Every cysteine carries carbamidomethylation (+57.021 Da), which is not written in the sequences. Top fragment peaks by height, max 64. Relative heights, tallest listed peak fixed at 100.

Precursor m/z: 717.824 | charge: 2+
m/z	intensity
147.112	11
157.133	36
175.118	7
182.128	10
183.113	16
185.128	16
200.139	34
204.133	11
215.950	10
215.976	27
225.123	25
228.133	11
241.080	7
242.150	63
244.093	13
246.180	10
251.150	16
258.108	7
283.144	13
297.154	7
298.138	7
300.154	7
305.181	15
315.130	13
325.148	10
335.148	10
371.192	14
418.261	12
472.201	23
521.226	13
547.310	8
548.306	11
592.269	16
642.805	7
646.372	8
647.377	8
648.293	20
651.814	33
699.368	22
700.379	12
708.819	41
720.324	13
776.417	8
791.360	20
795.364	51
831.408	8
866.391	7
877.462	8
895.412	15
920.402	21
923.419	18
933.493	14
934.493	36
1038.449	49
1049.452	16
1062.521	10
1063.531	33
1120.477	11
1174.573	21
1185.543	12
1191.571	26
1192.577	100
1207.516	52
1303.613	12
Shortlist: {"QVSAEEAQAWCR": 0.99}
Modified residues: only the fixed ones
Calculated mass: 1433.6358 Da
Bond coverage: 10 of 11
Protein: small monomeric GTPase (RAB9A, Q08DW1)
Order not shown by the fragments: Q1-V2
Labelled peaks: 175.118 y1+; 335.148 y2+; 521.226 y3+; 592.269 y4+; 720.324 y5+; 791.360 y6+; 920.402 y7+; 1049.452 y8+; 1120.477 y9+; 1207.516 y10+; 228.133 b2+; 297.154 b3-H2O+; 298.138 b3-NH3+; 200.139 a2+; 708.819 parent-H2O++
Probably co-isolated: IQEEGTEVELTGK (2+, m/z 716.86): 147.112 y1+; 204.133 y2+; 242.150 b2+; 305.181 y3+; 371.192 b3+; 547.310 y5+; 646.372 y6+; 933.493 y9+; 1191.571 y11+

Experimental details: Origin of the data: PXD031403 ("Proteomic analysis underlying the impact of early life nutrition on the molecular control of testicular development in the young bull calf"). Species sampled: Bos taurus. Experimental condition: material: testes parenchyma. Enzyme used for proteolysis: trypsin. Mass spectrometer Q Exactive, fragmentation HCD.